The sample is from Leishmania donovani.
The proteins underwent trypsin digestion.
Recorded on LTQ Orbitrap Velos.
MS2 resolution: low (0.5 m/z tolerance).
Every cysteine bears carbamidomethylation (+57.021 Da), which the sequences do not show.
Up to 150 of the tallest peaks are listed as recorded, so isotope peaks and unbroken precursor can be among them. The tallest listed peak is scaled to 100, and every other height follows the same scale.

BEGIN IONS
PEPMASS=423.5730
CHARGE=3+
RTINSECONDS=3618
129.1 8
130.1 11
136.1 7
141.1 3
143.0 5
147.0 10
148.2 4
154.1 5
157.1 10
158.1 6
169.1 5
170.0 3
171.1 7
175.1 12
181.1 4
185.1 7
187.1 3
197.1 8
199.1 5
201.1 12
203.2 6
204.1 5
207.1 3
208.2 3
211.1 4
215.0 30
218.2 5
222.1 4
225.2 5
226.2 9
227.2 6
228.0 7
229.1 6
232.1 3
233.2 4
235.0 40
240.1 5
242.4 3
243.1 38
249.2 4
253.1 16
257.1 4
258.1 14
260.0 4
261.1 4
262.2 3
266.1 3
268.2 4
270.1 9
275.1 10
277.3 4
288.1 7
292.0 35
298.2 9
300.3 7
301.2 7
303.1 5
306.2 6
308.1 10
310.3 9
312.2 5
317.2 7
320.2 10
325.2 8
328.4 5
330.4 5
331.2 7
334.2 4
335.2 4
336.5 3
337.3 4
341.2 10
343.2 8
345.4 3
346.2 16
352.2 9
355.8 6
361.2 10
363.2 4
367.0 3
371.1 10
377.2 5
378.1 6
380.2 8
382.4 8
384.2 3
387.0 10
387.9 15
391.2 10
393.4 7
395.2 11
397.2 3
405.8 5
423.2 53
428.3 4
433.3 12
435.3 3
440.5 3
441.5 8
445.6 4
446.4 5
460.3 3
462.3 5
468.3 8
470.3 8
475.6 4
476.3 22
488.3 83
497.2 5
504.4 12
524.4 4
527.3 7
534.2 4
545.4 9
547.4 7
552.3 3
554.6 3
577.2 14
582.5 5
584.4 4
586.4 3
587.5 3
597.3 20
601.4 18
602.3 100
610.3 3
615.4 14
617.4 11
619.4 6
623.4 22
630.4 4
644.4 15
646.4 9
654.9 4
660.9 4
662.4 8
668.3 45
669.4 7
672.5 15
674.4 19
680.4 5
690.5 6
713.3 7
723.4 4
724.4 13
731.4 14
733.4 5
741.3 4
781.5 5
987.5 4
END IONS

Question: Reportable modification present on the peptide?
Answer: No, none.

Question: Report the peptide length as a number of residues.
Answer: Peptide length = 12 residues.

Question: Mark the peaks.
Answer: 130.1 y1-NH3, 147.0 y1, 235.0 b4 2+, 258.1 y2-NH3, 275.1 y2, 343.2 a3, 346.2 y3, 371.1 b3, 391.2 b7 2+, 468.3 b4, 470.3 y5-H2O, 488.3 y5, 597.3 b5, 601.4 y6, 668.3 b6, 669.4 b6 M+1, 672.5 y7, 781.5 b7

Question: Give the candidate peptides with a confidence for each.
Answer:
1) RVDPEAIAAAQK (secure, 99%)